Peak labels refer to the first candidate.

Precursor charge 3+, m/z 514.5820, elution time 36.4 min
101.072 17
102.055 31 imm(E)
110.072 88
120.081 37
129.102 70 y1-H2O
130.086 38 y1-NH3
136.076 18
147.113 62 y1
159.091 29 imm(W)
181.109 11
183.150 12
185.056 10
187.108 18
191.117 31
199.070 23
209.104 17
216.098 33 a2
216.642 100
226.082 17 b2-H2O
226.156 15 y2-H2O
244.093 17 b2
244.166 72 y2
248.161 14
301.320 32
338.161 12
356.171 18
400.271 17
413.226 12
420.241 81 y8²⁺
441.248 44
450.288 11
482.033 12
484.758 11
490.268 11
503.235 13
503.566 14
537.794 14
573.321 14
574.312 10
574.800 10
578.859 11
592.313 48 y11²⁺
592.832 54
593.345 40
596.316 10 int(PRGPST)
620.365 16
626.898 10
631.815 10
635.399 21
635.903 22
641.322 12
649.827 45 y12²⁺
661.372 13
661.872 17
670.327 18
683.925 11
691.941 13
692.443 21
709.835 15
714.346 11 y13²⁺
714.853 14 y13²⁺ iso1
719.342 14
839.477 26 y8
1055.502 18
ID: NEDGTWPRGPSTPK [90%]
Calculated mass: 1540.7270 Da
Explained intensity: 39%
Protein match: Ubiquitin carboxyl-terminal hydrolase 15 (Usp15, Q8R5H1)
Residues: 215-228
Order taken from the database: G4-W6, P7-T12

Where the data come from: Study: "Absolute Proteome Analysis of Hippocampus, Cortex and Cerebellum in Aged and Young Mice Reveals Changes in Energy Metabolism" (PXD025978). organism=Mus musculus. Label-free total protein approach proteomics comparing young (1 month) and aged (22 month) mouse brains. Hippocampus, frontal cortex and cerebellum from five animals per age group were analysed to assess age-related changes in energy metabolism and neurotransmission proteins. Recorded for this sample: strain: C57BL/10J; extract: SDS lysate, MED FASP LysC and trypsin digest. The proteins were cleaved with trypsin. Spectra from Q Exactive HF, fragmentation method HCD.